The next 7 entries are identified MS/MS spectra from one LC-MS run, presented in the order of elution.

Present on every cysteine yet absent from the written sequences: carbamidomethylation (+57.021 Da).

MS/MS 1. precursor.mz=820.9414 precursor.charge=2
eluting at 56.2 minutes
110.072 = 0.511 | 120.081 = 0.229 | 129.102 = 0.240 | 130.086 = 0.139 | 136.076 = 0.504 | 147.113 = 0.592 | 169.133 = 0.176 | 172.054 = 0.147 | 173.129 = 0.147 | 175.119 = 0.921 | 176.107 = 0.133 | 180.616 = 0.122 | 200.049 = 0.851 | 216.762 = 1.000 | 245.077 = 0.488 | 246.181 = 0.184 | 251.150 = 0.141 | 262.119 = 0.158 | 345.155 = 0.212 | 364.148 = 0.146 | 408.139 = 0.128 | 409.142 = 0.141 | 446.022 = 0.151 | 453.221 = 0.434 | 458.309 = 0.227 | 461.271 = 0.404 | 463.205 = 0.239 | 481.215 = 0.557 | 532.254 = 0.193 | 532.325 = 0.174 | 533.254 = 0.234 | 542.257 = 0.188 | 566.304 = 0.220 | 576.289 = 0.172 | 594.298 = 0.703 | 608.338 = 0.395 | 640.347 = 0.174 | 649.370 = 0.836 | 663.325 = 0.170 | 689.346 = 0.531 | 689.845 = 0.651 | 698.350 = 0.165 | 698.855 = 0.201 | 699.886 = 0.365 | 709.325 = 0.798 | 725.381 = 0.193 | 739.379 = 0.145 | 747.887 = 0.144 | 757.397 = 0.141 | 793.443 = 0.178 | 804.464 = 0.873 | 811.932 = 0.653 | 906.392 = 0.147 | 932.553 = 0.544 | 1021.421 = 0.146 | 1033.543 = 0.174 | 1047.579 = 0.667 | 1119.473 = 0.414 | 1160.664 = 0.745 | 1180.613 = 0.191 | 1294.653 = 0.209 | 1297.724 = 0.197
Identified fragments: 804.464 -> y7, 649.370 -> y11++, 709.325 -> b7, 1160.664 -> y10, 594.298 -> b6, 1047.579 -> y9, 811.932 -> parent-H2O++, 689.845 -> b13-NH3++, 147.113 -> y1, 481.215 -> b5, 932.553 -> y8, 689.346 -> b13-H2O++, 110.072 -> imm. H, 453.221 -> a5, 461.271 -> y4, 608.338 -> y5, 699.886 -> y12++, 129.102 -> y1-H2O, 463.205 -> b5-H2O, 120.081 -> imm. F, 566.304 -> a6, 1294.653 -> b12, 698.855 -> b13++ M+1, 1297.724 -> y11, 1180.613 -> b11, 246.181 -> y2, 1033.543 -> b10, 576.289 -> b6-H2O, 698.350 -> b13++, 262.119 -> int(FN), 739.379 -> b14-NH3++, 747.887 -> b14++, 251.150 -> int(HL), 130.086 -> y1-NH3
Likeliest peptide: GGQTHLDKPVFNTVK
Confidence: very high

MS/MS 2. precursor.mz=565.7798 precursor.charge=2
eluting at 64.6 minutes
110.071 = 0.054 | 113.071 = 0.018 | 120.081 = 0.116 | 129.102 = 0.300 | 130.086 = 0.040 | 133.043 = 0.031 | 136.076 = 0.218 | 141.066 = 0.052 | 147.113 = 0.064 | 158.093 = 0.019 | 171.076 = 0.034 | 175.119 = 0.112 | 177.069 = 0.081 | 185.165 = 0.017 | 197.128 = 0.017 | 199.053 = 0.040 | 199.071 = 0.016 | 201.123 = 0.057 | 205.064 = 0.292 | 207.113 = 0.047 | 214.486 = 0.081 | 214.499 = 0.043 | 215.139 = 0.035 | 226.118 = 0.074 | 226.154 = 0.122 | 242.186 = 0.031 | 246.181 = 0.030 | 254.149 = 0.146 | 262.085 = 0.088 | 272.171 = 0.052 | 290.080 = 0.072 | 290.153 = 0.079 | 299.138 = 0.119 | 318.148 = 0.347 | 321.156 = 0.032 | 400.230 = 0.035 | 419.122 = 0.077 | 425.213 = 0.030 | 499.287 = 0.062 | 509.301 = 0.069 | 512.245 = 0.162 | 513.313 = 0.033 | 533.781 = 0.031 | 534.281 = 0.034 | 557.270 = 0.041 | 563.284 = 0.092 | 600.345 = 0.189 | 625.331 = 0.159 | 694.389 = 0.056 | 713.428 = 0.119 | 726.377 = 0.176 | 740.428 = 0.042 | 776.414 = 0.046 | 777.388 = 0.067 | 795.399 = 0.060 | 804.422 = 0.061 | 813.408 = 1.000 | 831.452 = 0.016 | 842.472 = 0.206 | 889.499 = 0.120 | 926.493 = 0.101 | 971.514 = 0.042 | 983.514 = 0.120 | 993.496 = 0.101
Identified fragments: 813.408 -> y7, 318.148 -> b3, 205.064 -> b2, 136.076 -> imm. Y, 726.377 -> y6, 512.245 -> y4, 625.331 -> y5, 254.149 -> b3-CH4SO, 983.514 -> y9, 175.119 -> y1, 926.493 -> y8, 177.069 -> a2, 290.153 -> a3, 795.399 -> y7-H2O, 201.123 -> int(IS), 141.066 -> b2-CH4SO, 557.270 -> parent-NH3++, 215.139 -> int(TI), 534.281 -> parent-CH4SO++ M+1, 321.156 -> y2-NH3, 533.781 -> parent-CH4SO++, 425.213 -> y3, 158.093 -> y1-NH3, 197.128 -> int(TI-H2O)
Likeliest peptide: M[Oxidation]GISTISSYR
Confidence: very high

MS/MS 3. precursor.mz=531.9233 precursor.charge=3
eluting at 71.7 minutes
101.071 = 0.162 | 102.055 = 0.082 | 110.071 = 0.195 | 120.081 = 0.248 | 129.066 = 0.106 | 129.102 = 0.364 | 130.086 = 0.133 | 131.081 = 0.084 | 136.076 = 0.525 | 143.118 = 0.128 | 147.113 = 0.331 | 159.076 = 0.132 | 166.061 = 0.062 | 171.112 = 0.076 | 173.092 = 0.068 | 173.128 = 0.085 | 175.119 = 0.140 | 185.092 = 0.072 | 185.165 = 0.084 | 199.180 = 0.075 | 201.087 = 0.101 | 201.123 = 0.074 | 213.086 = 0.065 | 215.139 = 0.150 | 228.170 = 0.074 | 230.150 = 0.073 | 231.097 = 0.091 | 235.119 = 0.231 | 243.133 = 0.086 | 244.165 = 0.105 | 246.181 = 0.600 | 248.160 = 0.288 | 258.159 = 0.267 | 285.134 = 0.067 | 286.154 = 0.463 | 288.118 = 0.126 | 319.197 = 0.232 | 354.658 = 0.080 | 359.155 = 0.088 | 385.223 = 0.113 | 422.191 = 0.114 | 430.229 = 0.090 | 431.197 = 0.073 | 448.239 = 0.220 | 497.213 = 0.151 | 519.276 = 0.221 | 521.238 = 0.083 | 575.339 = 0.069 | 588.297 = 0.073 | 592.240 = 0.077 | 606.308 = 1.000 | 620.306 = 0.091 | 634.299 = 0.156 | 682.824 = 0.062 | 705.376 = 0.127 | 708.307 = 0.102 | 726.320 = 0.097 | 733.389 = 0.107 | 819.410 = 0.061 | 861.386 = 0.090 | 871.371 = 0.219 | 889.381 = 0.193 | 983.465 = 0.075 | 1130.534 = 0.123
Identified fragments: 606.308 -> y6, 136.076 -> imm. Y, 129.102 -> y1-H2O, 147.113 -> y1, 248.160 -> y2, 120.081 -> imm. F, 319.197 -> y3, 235.119 -> int(PH), 519.276 -> y5, 448.239 -> y4, 871.371 -> b8-H2O, 110.071 -> imm. H, 889.381 -> b8, 101.071 -> a2, 634.299 -> y11++, 497.213 -> int(PHFD), 130.086 -> y1-NH3, 159.076 -> int(SA), 705.376 -> y7, 288.118 -> int(SAE), 1130.534 -> y10, 129.066 -> b2, 708.307 -> b7-H2O, 201.087 -> int(AE), 726.320 -> b7, 861.386 -> a8, 430.229 -> y4-H2O, 359.155 -> int(SAEA), 131.081 -> int(SA-CO), 102.055 -> imm. E, 354.658 -> b7-H2O++, 983.465 -> y9, 588.297 -> y6-H2O, 230.150 -> y2-H2O, 173.092 -> int(AT), 285.134 -> int(HF), 682.824 -> y12++
Likeliest peptide: GATPHFDYVSAEATK
Confidence: very high

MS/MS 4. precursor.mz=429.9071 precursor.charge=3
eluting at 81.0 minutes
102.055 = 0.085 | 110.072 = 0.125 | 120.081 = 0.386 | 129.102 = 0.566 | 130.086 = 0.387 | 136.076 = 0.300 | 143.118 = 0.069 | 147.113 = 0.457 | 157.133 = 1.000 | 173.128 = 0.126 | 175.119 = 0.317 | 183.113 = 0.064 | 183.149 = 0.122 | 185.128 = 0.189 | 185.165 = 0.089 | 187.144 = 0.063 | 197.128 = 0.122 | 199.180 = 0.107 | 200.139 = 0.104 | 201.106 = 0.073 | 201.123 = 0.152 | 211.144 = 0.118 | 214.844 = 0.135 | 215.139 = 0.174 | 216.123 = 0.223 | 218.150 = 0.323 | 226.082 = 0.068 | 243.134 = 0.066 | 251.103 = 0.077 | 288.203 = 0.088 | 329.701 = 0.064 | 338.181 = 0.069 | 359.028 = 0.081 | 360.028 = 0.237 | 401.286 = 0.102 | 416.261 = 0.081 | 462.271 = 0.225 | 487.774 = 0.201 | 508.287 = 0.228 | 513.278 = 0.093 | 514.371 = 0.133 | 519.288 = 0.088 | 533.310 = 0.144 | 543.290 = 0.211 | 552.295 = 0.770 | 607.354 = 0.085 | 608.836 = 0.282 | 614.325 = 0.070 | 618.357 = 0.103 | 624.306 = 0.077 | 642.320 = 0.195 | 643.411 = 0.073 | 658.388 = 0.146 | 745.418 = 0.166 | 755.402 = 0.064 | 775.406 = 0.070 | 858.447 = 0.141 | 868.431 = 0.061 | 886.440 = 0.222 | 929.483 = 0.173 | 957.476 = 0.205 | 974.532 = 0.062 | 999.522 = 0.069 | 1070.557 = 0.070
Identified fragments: 157.133 -> a2, 552.295 -> y9++, 129.102 -> y1-H2O, 147.113 -> y1, 130.086 -> y1-NH3, 120.081 -> imm. F, 218.150 -> y2, 608.836 -> y10++, 462.271 -> y4, 543.290 -> y9-H2O++, 487.774 -> y8++, 185.128 -> b2, 215.139 -> int(LE-CO), 201.123 -> y2-NH3, 200.139 -> y2-H2O, 513.278 -> int(ENLR), 102.055 -> imm. E, 1070.557 -> b9, 243.134 -> int(LE), 183.113 -> y3++, 974.532 -> y8
Likeliest peptide: ALENLREPFAK
Confidence: very high

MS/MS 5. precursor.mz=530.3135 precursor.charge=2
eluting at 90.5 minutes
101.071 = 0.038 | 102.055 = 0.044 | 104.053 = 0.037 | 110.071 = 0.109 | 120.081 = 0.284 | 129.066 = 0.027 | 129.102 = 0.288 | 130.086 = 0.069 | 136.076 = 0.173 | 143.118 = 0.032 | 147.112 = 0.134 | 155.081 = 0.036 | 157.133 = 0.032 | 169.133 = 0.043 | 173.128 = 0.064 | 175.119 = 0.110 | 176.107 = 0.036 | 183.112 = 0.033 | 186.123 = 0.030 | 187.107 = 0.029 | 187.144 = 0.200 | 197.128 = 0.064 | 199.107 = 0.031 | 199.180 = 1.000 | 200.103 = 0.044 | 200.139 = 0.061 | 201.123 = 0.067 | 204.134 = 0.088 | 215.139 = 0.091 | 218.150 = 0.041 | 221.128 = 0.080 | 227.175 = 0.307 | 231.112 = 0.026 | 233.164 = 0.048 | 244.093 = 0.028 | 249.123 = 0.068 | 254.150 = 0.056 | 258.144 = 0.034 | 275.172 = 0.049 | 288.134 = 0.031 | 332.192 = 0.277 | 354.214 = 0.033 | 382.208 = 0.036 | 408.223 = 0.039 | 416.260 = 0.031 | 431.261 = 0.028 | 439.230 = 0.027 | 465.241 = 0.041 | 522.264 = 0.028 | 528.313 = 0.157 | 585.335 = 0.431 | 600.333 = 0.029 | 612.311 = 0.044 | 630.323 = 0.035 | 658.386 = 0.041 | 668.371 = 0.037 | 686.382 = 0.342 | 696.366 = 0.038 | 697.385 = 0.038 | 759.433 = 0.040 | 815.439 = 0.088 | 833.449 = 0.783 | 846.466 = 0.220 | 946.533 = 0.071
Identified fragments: 199.180 -> a2, 833.449 -> y9, 585.335 -> y7, 686.382 -> y8, 227.175 -> b2, 129.102 -> y1-H2O, 120.081 -> imm. F, 332.192 -> y4, 528.313 -> y6, 147.112 -> y1, 815.439 -> y9-H2O, 204.134 -> y2, 221.128 -> int(FT-CO), 946.533 -> y10, 130.086 -> y1-NH3, 249.123 -> int(FT), 197.128 -> int(PV), 254.150 -> int(GPV), 275.172 -> y3, 169.133 -> int(PV-CO), 408.223 -> y9-H2O++, 101.071 -> int(GA-CO), 668.371 -> y8-H2O, 382.208 -> int(PVGAG), 155.081 -> int(GP), 258.144 -> y3-NH3, 186.123 -> y2-H2O, 187.107 -> y2-NH3, 431.261 -> y5, 129.066 -> int(GA), 231.112 -> int(FT-H2O)
Likeliest peptide: IIFTGPVGAGK
Confidence: very high

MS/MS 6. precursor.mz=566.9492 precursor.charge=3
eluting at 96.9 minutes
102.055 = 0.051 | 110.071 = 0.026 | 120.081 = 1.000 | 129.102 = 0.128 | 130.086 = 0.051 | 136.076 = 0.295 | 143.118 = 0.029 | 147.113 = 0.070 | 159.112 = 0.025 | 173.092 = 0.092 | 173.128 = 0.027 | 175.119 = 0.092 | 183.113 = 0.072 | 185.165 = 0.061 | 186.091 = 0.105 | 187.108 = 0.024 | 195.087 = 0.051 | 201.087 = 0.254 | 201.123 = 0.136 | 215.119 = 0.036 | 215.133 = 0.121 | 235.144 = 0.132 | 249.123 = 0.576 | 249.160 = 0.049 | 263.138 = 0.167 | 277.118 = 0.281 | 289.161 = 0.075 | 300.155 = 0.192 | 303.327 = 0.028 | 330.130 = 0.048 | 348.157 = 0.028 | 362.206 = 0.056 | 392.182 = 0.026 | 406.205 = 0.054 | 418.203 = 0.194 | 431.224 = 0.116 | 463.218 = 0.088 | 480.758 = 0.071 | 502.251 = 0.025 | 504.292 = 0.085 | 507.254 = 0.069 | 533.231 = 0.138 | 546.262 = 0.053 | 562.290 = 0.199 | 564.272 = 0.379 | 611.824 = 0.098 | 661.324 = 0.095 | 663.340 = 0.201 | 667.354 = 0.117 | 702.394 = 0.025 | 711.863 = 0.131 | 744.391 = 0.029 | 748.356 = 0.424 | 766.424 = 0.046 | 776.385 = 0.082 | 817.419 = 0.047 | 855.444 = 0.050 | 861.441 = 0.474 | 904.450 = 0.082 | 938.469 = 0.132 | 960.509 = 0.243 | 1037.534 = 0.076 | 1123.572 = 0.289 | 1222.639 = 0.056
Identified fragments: 120.081 -> imm. F, 249.123 -> a2, 861.441 -> y8, 748.356 -> y7, 136.076 -> imm. Y, 1123.572 -> y10, 277.118 -> b2, 201.087 -> int(EA), 960.509 -> y9, 562.290 -> y10++, 418.203 -> y4, 300.155 -> int(AEV), 263.138 -> int(VY), 533.231 -> y5, 201.123 -> int(LS), 235.144 -> int(VY-CO), 711.863 -> y13++, 431.224 -> y8++, 611.824 -> y11++, 661.324 -> y6, 173.092 -> int(EA-CO), 175.119 -> y1, 463.218 -> int(AEVY), 776.385 -> y14++, 289.161 -> y3, 183.113 -> int(LS-H2O), 480.758 -> y9++, 362.206 -> int(VYV), 1222.639 -> y11, 102.055 -> imm. E, 330.130 -> int(EAE), 348.157 -> b3, 173.128 -> int(LS-CO), 392.182 -> int(EVY)
Likeliest peptide: FEAEVYVLSKDEGGR
Confidence: very high
Likely also present: GHPLVYVGDVVGTGSSR/3 at m/z 567.30, with 195.087 -> b2, 406.205 -> y4, 504.292 -> b5, 507.254 -> y5, 564.272 -> y6, 663.340 -> y7, 667.354 -> b6, 766.424 -> b7, 938.469 -> b9, 1037.534 -> b10

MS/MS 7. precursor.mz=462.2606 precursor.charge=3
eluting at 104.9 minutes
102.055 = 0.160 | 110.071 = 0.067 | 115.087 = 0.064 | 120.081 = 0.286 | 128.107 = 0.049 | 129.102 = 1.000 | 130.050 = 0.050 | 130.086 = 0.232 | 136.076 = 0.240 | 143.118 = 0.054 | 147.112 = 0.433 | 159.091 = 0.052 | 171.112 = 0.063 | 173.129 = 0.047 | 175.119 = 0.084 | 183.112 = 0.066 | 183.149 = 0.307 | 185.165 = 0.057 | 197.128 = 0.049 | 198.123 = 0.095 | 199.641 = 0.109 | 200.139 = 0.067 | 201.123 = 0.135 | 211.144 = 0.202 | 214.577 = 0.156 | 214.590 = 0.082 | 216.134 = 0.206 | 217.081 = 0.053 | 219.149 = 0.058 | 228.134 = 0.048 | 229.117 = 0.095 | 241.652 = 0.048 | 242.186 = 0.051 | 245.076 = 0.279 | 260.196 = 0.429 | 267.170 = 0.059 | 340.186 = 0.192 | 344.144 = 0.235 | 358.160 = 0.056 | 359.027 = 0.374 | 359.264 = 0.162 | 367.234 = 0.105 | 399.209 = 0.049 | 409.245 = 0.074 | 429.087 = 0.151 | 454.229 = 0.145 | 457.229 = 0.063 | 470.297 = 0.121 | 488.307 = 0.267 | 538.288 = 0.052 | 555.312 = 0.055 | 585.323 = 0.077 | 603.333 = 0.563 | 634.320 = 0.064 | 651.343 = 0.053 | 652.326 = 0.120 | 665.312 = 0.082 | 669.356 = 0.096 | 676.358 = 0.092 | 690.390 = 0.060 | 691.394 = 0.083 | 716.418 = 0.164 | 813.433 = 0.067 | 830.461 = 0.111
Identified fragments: 129.102 -> y1-H2O, 603.333 -> y5, 147.112 -> y1, 260.196 -> y2, 488.307 -> y4, 344.144 -> int(DEV), 130.086 -> y1-NH3, 216.134 -> b2, 340.186 -> int(PLE), 716.418 -> y6, 359.264 -> y3, 102.055 -> imm. E, 454.229 -> int(PLEN), 470.297 -> y4-H2O, 652.326 -> b6-NH3, 830.461 -> y7, 669.356 -> b6, 198.123 -> b2-H2O, 585.323 -> y10++, 409.245 -> b4-NH3, 813.433 -> y7-NH3, 457.229 -> int(LDEV), 358.160 -> int(LDE), 555.312 -> b5, 651.343 -> b6-H2O, 538.288 -> b5-NH3, 242.186 -> y2-H2O
Likeliest peptide: SKPLENLDEVLK
Confidence: very high

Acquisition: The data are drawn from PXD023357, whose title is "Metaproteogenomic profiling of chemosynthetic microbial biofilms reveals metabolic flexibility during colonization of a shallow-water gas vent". The proteins were cleaved with trypsin.